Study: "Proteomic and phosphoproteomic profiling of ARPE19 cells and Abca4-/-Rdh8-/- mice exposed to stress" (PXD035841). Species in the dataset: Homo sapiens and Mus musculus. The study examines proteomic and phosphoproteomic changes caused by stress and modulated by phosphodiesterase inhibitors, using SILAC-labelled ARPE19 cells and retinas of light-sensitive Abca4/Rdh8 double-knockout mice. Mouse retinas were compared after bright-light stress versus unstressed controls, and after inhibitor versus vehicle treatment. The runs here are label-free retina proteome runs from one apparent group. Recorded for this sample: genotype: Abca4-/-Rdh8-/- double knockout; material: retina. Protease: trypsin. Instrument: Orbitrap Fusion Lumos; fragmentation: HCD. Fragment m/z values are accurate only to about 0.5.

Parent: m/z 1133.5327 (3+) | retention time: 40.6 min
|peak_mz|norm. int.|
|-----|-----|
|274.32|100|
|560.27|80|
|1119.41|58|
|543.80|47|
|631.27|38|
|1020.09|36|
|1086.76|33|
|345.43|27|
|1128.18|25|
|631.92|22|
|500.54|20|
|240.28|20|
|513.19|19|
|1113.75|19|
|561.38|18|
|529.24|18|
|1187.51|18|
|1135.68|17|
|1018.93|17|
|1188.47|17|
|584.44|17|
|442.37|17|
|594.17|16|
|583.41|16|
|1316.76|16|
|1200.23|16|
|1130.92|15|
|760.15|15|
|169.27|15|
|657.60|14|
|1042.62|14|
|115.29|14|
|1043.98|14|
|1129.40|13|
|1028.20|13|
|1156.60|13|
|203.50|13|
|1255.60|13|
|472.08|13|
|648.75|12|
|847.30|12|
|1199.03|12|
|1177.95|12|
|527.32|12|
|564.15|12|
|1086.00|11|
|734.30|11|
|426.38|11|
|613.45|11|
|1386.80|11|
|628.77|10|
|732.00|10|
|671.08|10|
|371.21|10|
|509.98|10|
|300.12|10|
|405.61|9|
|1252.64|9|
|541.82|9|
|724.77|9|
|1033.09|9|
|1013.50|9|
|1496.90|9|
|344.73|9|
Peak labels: 274.32 [b3] | 560.27 [y6] | 543.80 [y12^2] | 631.27 [y7] | 1086.76 [y12] | 345.43 [b4] | 513.19 [b6] | 561.38 [y6 iso1] | 1187.51 [y13] | 584.44 [b7] | 442.37 [b5] | 1316.76 [y14] | 613.45 [y7-H2O] | 1386.80 [b15] | 724.77 [y23^3] | 1033.09 [b22-H2O^2]
Proposed peptide: SDAAPAASDSK[Carbamyl]PSSAEPAPSSKETPAASEAPSSAAK
P(correct): 85%
Mods: carbamylation on K11
Elemental formula: C139H224N40O59
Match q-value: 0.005
Order not fixed by the main ion series: S1-A3, S8-S13, S14-A15, E16-K22, P25-E29, P31-K36